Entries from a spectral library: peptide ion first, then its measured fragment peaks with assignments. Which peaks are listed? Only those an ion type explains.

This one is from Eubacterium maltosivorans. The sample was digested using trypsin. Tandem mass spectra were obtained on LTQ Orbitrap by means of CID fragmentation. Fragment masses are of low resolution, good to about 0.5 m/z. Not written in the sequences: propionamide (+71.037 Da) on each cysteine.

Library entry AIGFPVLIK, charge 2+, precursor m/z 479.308
<pre>
157.1(13%) a2
185.0(16%) b2
260.1(4%) y2
389.1(8%) b4
470.2(8%) precursor-H2O^2+
569.2(21%) y5
698.2(6%) b7
773.4(100%) y7
774.5(11%) y7 iso1
</pre>
Posterior probability: 95%

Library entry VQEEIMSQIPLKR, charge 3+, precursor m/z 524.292
<pre>
228.2(4%) b2
357.3(3%) b3
513.4(13%) y4
608.2(17%) y10^2+
672.7(100%) y11^2+
</pre>
Posterior probability: 99%